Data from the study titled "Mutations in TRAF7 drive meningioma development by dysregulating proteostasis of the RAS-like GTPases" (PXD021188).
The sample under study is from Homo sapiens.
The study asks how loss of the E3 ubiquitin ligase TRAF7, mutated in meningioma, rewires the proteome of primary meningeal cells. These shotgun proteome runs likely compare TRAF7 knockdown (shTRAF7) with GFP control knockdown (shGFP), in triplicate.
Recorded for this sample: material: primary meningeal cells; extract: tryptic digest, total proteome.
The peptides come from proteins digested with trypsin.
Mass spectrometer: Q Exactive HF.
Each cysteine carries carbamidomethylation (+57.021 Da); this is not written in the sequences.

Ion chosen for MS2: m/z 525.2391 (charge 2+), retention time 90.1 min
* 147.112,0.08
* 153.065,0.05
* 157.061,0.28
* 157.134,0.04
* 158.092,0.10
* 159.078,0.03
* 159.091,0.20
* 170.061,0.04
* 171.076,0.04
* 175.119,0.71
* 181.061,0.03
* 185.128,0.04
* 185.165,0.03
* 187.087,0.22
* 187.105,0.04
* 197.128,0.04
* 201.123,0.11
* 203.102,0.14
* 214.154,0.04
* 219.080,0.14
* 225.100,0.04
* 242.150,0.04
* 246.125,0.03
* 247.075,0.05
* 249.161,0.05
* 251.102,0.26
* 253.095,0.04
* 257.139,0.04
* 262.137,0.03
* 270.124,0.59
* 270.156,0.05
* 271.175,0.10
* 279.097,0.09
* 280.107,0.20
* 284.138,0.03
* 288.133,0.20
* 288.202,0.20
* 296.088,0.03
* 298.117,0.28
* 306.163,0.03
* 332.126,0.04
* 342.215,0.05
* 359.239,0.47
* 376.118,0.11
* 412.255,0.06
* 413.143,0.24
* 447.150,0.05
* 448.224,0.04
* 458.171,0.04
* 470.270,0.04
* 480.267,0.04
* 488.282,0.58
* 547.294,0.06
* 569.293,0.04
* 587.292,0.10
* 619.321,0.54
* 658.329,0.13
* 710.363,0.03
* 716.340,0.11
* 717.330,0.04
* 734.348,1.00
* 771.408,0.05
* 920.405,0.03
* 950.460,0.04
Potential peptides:
* EWDMEALR 99%
Mods: none
Share of listed intensity explained: 61%
Bond coverage: 6 of 7
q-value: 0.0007
Protein's organism: Homo sapiens
Neutral mass: 1048.464 Da
Ions assigned: 734.348 y(6), 175.119 y(1), 488.282 y(4), 619.321 y(5), 359.239 y(3), 298.117 b(2)-H2O, 413.143 b(3)-H2O, 288.133 a(2), 288.202 y(2), 159.091 immonium W, 219.080 int DM-CO, 716.340 y(6)-H2O, 376.118 int DME, 158.092 y(1)-NH3, 271.175 y(2)-NH3, 342.215 y(3)-NH3, 247.075 int DM, 447.150 int DMEA, 332.126 int MEA, 470.270 y(4)-H2O, 157.134 int AL-CO, 185.128 int AL